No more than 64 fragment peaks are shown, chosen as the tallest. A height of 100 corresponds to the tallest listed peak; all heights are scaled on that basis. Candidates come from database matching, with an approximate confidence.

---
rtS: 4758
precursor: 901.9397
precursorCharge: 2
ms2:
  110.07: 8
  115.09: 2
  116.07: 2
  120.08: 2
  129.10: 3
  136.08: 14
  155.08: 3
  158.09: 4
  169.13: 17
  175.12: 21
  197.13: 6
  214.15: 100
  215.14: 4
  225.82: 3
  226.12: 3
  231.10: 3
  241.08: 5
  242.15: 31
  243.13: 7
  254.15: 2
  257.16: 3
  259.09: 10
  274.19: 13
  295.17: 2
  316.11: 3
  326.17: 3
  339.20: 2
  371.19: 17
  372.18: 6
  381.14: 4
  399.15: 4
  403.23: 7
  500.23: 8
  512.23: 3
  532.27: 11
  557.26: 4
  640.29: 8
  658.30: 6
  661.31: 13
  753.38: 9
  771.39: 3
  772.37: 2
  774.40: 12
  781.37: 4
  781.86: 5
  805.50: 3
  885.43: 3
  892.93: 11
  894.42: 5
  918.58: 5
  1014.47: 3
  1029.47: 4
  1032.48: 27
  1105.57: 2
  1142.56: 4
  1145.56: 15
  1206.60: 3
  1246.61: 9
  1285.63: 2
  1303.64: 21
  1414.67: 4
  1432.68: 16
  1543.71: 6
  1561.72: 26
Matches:
  [Carbamidomethyl]-AIEEGTLEEIEEEVR 0.35
  something unlisted 0.65
What each peak is: 158.09 y1-17 | 175.12 y1 | 197.13 int. TL-18 | 214.15 a2 | 215.14 int. TL | 231.10 int. EE-28 | 241.08 int. EE-18 | 242.15 b2 | 257.16 y2-17 | 259.09 int. EE | 274.19 y2 | 316.11 int. EEG | 371.19 b3 | 403.23 y3 | 500.23 b4 | 532.27 y4 | 557.26 b5 | 640.29 b6-18 | 658.30 b6 | 661.31 y5 | 753.38 b7-18 | 771.39 b7 | 774.40 y6 | 781.37 y13^2 | 781.86 y13^2 iso1 | 885.43 y7-18 | 892.93 prec-18^2 | 1014.47 y8-18 | 1029.47 b9 | 1032.48 y8 | 1142.56 b10 | 1145.56 y9 | 1246.61 y10 | 1285.63 y11-18 | 1303.64 y11 | 1414.67 y12-18 | 1432.68 y12 | 1543.71 y13-18 | 1561.72 y13

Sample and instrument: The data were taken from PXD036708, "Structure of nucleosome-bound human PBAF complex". Species of origin: Homo sapiens. Experimental condition: strain: Expi293F; material: purified recombinant PBAF complex bound to acetylated nucleosome; treatment: DSS cross-linking with ADP-BeF3. enzyme=trypsin. Instrument: Q Exactive; fragmentation: HCD.